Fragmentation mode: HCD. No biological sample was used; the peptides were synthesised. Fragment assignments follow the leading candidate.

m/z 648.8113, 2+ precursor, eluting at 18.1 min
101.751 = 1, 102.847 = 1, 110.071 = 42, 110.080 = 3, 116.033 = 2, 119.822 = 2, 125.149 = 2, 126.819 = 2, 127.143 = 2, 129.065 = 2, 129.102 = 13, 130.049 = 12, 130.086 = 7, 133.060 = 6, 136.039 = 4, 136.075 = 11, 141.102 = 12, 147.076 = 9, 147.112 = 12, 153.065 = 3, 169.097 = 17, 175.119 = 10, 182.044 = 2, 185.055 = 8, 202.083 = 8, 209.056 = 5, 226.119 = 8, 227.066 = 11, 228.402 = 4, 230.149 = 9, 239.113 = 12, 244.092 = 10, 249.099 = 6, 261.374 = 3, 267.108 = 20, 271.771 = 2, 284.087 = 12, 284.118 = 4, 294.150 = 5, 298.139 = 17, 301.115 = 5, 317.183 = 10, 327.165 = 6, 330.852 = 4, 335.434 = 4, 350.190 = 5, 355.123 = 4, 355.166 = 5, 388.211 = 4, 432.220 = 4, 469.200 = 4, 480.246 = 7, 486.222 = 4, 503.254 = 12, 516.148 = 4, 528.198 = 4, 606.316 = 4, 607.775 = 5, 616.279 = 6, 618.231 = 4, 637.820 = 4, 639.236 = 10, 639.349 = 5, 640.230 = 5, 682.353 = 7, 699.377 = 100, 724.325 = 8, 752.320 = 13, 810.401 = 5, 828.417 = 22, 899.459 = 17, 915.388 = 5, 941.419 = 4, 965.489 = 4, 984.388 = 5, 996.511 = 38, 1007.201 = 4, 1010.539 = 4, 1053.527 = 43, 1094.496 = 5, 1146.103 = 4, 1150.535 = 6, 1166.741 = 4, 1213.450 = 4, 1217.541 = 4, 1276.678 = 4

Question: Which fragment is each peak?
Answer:
175.119  y(1) +R
432.220  y(3) +QE
503.254  y(4) +A
699.377  y(6) +PV
350.190  y(6)++
828.417  y(7) +E
899.459  y(8) +A
996.511  y(9) +P
1053.527  y(10) +G
244.092  b(2) +QD
301.115  b(3) +G
469.200  b(5) +PA
486.222  y(4)-NH3
682.353  y(6)-NH3
810.401  y(7)-H2O
1150.535  y(11)-H2O
227.066  b(2)-NH3
284.087  b(3)-NH3
141.102  int PA-CO
169.097  int PA
226.119  int GPA
298.139  int PAE

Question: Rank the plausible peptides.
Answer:
  QDGPAEPVAQER	0.99

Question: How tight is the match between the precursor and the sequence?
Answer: The expected m/z is 648.8126, making the error -2.0 ppm.

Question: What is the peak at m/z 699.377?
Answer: mz=699.377; ion=y(6); description=the last 6 residues (PVAQER), charge 1+